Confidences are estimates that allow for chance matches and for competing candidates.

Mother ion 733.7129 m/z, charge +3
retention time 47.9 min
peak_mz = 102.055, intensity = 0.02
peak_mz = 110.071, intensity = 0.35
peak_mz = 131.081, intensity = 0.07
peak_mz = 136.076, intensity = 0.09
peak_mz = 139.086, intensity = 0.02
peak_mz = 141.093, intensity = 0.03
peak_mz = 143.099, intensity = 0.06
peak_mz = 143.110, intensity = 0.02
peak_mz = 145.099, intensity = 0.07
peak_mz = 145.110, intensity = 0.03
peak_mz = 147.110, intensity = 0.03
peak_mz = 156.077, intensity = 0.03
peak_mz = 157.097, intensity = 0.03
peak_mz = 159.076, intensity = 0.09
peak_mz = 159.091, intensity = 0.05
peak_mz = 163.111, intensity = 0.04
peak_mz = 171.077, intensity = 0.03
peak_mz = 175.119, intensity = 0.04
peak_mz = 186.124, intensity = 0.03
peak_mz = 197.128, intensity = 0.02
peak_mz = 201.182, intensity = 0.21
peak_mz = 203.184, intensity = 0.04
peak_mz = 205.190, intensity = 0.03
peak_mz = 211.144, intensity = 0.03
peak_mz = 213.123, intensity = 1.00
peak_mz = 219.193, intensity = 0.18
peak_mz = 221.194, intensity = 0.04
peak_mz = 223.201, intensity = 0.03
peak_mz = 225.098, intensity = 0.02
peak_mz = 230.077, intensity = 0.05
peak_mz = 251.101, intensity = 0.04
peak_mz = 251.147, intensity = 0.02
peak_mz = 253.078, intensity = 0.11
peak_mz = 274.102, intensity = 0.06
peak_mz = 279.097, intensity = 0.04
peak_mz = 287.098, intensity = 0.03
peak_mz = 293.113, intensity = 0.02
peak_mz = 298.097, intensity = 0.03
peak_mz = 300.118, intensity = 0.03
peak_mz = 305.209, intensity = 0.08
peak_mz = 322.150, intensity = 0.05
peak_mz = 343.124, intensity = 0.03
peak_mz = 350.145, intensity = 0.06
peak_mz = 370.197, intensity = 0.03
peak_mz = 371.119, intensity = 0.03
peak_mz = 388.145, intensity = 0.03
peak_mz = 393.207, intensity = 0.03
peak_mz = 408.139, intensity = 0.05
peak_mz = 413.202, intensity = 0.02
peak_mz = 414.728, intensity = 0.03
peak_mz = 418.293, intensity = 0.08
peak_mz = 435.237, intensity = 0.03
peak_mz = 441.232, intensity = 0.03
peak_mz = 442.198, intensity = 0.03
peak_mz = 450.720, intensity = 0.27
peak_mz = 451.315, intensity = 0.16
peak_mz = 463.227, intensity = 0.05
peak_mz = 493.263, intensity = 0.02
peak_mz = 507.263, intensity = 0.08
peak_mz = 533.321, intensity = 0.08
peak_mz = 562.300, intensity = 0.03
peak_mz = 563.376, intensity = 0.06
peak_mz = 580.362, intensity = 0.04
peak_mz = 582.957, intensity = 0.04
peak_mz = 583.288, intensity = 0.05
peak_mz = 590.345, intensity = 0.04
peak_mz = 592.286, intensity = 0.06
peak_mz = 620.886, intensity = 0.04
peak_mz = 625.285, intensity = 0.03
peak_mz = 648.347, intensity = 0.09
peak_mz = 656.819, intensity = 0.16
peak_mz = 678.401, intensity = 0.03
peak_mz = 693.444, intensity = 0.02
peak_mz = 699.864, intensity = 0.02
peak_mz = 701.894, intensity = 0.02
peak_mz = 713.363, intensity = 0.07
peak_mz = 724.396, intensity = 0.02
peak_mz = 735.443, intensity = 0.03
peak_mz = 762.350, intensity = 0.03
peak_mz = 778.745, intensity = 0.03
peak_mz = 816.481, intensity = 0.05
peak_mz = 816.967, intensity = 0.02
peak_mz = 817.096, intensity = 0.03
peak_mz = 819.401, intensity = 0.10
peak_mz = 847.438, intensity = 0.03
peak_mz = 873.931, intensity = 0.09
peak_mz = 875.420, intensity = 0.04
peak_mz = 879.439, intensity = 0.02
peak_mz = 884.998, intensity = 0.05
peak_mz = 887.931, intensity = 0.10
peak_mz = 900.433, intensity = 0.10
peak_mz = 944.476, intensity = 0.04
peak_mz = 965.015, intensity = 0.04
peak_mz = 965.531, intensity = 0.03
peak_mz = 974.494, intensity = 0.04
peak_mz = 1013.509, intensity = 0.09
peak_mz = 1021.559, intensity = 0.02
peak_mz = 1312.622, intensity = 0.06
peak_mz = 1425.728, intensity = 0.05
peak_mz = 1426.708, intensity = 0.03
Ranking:
* [iTRAQ8plex]-LDDHDLPSDLPDHLVPP - confident
PTMs: an iTRAQ 8-plex tag on the N-terminus; Molecular formula: C91[13C]7H151N24[15N]O32; Monoisotopic mass: 2198.1162 Da; Precursor error: +0.3 ppm; Explained intensity: 47%; Bonds covered: 12 of 16; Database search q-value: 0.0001; Residues the ladder does not order: P7-D9, P11-D12
Explained peaks: 110.071 imm H, 197.128 internal VP, 211.144 internal LP, 213.123 y2, 300.118 internal PSD, 350.145 internal PDH, 393.207 b4++, 413.202 internal DLPS, 418.293 b1, 450.720 b5++, 463.227 internal HDLP, 507.263 b6++, 533.321 b2, 562.300 internal PDHLV, 625.285 internal PSDLPD, 648.347 b3, 656.819 b9++, 713.363 b10++, 819.401 b12++, 887.931 b13++, 900.433 b5, 944.476 b14++, 1013.509 b6, 1312.622 b9, 1425.728 b10

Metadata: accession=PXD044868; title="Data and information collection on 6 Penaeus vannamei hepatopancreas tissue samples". Species sampled: Penaeus vannamei. The sample: material: hepatopancreas; treatment: white spot syndrome virus infection; time: 12 h post infection. The digestion used trypsin. Instrument of acquisition: Q Exactive HF.